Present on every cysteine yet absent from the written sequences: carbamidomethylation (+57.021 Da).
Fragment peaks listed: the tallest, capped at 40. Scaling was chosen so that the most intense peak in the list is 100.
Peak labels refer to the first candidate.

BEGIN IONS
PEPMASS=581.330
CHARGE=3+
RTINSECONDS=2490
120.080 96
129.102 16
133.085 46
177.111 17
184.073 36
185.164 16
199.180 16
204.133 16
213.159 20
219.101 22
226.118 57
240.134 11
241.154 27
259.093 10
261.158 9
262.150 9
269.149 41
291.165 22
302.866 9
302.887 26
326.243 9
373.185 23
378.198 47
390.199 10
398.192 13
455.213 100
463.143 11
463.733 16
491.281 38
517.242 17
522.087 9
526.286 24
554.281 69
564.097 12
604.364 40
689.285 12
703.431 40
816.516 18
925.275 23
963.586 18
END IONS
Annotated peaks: y2 +GK 204.133, y3 +S 291.165, y4 +S 378.198, y5 +I 491.281, y6 +L 604.364, y7 +V 703.431, y8 +L 816.516, y9 +F 963.586, b2 +[Delta:H(2)C(2)]-IE 269.149, b3 +E 398.192, b4 +G 455.213, b5 +V 554.281, y1-H2O 129.102, a2 241.154, a5 526.286, int(LV-CO) 185.164, int(LV) 213.159, int(PQ) 226.118, int(EE) 259.093, int(FL) 261.158, int(LVL) 326.243, int(PQF) 373.185, Imm-F 120.080
Proposed sequence: [Delta:H(2)C(2)]-IEEGVPQFLVLISSGK - 0.90
Mods: an acetaldehyde adduct on the N-terminus; Intensity explained: 72%; Backbone bonds with an ion: 12 of 15; From protein: Collagen alpha-3(VI) chain (Col6a3, E9PWQ3); Position in protein: 1329-1344; Residues whose order the peaks leave open: I1-E2, P6-Q7, G15-K16

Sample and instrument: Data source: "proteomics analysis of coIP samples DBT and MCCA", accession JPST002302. In terms of species, the sample is from Mus musculus. Experimental condition: genotype: wild type; treatment: anti-MCCA antibody pull-down. Cleavage enzyme: trypsin. Instrument and fragmentation method: Q Exactive, HCD.